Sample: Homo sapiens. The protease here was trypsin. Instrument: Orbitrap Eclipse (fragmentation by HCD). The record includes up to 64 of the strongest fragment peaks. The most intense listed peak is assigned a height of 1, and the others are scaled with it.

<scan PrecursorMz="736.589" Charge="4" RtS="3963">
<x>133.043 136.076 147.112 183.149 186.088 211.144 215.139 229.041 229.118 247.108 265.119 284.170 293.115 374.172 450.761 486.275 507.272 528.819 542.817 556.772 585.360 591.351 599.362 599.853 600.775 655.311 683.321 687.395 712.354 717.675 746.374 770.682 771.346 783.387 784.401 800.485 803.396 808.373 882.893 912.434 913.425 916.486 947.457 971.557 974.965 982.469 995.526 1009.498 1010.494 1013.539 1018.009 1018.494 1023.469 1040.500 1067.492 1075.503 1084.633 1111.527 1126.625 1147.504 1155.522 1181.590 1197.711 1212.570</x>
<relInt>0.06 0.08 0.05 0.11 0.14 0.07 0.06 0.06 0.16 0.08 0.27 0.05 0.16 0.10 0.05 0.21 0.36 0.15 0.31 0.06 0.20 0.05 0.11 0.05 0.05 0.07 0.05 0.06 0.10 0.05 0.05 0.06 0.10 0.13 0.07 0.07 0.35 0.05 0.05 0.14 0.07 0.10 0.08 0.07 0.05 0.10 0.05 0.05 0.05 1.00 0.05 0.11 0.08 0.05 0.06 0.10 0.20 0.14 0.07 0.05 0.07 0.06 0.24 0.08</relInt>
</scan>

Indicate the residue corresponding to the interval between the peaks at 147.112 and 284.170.
gap=137.058; residue=histidine (H); residue mass=137.059

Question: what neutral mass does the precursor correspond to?
Neutral mass: 2942.327 Da; formula: (m/z − 1.00728) × 4.

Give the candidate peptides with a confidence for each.
EYVELC(cam)DAAGRPDQEVAQEAWQNHK 99%

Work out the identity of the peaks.
- immonium C(cam), 133.043
- immonium Y, 136.076
- y(1)+, 147.112
- a(2)+, 265.119
- y(2)+, 284.170
- b(2)+, 293.115
- b(3)-H2O+, 374.172
- y(17)+++, 655.311
- y(5)+, 712.354
- y(20)+++, 770.682
- y(6)+, 783.387
- y(21)+++, 808.373
- y(7)+, 912.434
- y(17)++, 982.469
- y(18)++, 1018.009
- y(8)-NH3+, 1023.469
- y(8)+, 1040.500
- y(19)++, 1075.503
- y(9)+, 1111.527
- y(20)++, 1155.522